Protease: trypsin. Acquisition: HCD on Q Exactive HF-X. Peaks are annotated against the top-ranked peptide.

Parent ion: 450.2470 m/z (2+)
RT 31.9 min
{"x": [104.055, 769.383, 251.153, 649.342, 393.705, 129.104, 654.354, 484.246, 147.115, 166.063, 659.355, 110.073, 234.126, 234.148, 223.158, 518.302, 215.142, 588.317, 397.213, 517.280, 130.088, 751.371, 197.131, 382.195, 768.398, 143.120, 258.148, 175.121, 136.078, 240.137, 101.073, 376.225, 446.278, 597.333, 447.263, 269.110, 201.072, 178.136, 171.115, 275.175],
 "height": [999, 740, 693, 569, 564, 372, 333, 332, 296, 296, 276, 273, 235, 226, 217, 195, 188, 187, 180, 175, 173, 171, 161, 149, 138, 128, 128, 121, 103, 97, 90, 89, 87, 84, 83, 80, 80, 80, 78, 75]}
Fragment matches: y1 at 147.12, y2 at 275.18, y3 at 376.23, y4 at 447.26, y5 at 518.30, y6 at 649.34, y7^2 at 393.71, b2 at 251.15, b3 at 382.20, y1-18 at 129.10, y1-17 at 130.09, y2-17 at 258.15, y7-18 at 768.40, y7-17 at 769.38, a2 at 223.16, int(HM) at 269.11, immonium Q at 101.07, immonium M at 104.06, immonium H at 110.07
Top candidate: LHMAATQK
Confidence in the match: 0.99
Mods: none | Calculated mass: 898.4695 Da | Intensity explained: 62% | Cleavages seen: 7 of 7 | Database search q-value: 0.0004 | Precursor neutral mass: 898.479 Da | Peptide ends: one end was not made by the enzyme | Stretches of unproven order: none